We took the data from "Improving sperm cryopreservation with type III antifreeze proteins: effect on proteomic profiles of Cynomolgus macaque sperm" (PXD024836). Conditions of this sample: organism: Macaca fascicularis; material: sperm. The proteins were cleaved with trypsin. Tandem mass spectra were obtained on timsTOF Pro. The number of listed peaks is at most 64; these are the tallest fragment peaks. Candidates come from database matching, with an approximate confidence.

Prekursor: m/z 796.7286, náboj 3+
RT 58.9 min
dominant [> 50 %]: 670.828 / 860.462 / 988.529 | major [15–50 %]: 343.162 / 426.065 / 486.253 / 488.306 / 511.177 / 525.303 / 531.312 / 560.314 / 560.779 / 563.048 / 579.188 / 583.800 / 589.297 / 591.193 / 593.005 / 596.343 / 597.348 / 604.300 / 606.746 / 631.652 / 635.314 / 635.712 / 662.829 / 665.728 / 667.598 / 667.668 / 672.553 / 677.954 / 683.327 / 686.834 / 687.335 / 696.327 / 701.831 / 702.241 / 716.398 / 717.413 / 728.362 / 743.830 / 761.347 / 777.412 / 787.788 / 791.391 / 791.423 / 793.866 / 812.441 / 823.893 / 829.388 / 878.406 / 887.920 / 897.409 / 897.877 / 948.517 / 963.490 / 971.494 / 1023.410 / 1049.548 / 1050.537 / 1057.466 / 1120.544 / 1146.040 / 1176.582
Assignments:
488.31: y4+
860.46: y8+
988.53: y9+
1176.58: y11+
1049.55: b10+
635.31: b12++
971.49: y9-NH3+
486.25: y9-NH3++
887.92: y17-H2O++
Assignment: VLVHFPPGDSYGMQGSVEEVLK - 0.90
Modifications: none
Chemical formula: C108H166N26O33S
Calculated mass: 2387.1831 Da
Precursor mass error: -8.0 ppm
Explained intensity: 21%
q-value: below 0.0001
Residues whose order the peaks leave open: V1-S10, G15-E18, E19-K22